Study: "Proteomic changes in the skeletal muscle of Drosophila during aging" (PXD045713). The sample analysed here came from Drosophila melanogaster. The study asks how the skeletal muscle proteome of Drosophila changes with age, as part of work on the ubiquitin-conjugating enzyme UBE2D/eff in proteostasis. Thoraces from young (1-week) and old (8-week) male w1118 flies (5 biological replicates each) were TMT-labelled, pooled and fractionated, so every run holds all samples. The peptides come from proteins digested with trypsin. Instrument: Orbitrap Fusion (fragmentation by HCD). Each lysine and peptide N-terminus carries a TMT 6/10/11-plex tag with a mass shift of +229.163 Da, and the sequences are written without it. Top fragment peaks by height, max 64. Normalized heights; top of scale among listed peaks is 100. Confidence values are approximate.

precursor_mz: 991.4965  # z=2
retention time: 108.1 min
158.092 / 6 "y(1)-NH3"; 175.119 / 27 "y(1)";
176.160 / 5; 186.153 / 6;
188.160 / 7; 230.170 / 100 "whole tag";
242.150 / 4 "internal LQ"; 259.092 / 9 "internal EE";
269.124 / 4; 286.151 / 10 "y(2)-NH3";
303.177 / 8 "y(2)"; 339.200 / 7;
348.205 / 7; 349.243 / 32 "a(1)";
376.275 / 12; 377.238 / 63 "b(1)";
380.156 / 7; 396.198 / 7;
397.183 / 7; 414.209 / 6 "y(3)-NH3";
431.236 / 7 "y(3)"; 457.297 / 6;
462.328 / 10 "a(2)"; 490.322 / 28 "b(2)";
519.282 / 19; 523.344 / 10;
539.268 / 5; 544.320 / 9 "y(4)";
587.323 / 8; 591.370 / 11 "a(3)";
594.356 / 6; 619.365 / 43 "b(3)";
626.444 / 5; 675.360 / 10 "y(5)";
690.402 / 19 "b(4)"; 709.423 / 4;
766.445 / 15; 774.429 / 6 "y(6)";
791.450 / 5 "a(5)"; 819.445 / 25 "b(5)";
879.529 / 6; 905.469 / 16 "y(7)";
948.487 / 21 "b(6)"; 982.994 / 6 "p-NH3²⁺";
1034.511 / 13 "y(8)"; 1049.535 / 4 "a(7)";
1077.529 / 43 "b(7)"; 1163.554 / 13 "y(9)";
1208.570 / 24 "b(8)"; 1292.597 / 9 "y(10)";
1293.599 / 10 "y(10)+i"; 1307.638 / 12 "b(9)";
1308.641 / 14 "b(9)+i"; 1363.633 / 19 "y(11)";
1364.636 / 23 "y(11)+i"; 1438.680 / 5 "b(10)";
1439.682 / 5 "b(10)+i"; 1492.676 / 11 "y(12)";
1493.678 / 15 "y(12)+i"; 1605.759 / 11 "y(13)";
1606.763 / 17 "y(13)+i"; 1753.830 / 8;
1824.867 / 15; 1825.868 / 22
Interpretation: FLEAEEEMVMLQQR, 99%
Modifications: only the fixed ones; Formula: C83[13C]4H141N20[15N]O27S2; From protein: Limpet, isoform K (Lmpt, Q7KUQ6)